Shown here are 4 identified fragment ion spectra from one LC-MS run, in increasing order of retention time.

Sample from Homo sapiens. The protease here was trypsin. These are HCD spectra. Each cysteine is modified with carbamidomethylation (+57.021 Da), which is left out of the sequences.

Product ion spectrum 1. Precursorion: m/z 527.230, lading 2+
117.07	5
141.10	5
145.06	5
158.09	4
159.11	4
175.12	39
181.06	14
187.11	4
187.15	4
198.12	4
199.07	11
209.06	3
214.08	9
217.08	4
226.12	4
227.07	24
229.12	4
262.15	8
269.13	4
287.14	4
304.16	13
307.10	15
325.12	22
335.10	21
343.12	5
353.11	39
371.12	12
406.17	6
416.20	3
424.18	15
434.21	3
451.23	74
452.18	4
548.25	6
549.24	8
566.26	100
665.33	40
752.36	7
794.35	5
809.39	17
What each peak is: 117.07 int(GS-CO), 145.06 int(GS), 158.09 y1-NH3, 159.11 int(SV-CO), 175.12 y1, 187.11 int(SV), 217.08 a2, 227.07 b2-H2O, 287.14 y2-NH3, 304.16 y2, 371.12 b4-H2O, 434.21 y3-NH3, 451.23 y3, 548.25 y4-H2O, 549.24 y4-NH3, 566.26 y4, 665.33 y5, 752.36 y6, 809.39 y7
Suggested sequence: EDGSVDFQ[+0.9840]R, secure
Elemental formula: C43H64N12O19 | Bonds covered: 7 of 8

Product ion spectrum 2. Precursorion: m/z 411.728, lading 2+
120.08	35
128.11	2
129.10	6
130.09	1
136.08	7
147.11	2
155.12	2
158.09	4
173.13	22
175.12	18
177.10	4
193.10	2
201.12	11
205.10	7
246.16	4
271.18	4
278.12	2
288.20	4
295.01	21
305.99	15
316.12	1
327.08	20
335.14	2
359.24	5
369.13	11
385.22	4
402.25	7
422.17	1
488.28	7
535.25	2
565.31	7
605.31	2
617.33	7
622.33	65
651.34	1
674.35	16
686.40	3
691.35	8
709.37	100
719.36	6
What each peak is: 136.08 Imm-Y, 158.09 y1-NH3, 173.13 a2, 175.12 y1, 201.12 b2, 271.18 y2-NH3, 278.12 int(YN), 288.20 y2, 335.14 int(GYN), 385.22 y3-NH3, 402.25 y3, 422.17 int(SGYN), 535.25 b5, 565.31 y4, 605.31 y5-NH3, 622.33 y5, 691.35 y6-H2O, 709.37 y6
Suggested sequence: ISGYNIR, secure
Elemental formula: C36H59N11O11 | Bonds covered: 6 of 6

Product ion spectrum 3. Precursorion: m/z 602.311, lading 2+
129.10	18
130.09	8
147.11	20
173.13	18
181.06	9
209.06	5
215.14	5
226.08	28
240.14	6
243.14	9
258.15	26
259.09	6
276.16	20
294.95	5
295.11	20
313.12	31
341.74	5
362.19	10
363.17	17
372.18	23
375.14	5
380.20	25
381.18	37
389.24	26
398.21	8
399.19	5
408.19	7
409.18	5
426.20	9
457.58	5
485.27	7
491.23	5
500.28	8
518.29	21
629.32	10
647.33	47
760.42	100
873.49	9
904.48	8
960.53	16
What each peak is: 129.10 y1-H2O, 130.09 y1-NH3, 147.11 y1, 215.14 int(IE-CO), 226.08 b2-H2O, 243.14 int(IE), 258.15 y2-H2O, 259.09 int(EE), 276.16 y2, 313.12 b3-H2O, 372.18 int(IEE), 389.24 y3, 426.20 b4-H2O, 485.27 int(IIEE), 500.28 y4-H2O, 518.29 y4, 629.32 y5-H2O, 647.33 y5, 760.42 y6, 873.49 y7, 960.53 y8
Suggested sequence: Q[+0.9840]NSIIEELEK, probable / QN[+0.9840]SIIEELEK, outside chance
Elemental formula: C51H86N12O21 | Bonds covered: 8 of 9

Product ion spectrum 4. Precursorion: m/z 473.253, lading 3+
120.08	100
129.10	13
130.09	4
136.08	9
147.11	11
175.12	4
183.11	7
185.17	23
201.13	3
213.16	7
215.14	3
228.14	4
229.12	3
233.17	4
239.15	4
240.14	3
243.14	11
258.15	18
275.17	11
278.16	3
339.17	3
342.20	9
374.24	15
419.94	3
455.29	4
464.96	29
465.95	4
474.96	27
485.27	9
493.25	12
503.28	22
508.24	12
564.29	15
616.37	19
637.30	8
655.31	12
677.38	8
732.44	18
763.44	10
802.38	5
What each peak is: 120.08 Imm-F, 129.10 y1-H2O, 130.09 y1-NH3, 136.08 Imm-Y, 147.11 y1, 201.13 int(EV-CO), 215.14 int(LE-CO), 228.14 int(VQ), 229.12 int(EV), 243.14 int(LE), 258.15 y2-NH3, 275.17 y2, 342.20 int(LEV), 374.24 y3, 485.27 y4-H2O, 503.28 y4, 508.24 b4, 616.37 y5, 637.30 b5-H2O, 655.31 b5, 763.44 y6, 802.38 b6
Suggested sequence: KTDYFFLEVQK, secure
Elemental formula: C68H100N14O19 | Bonds covered: 7 of 10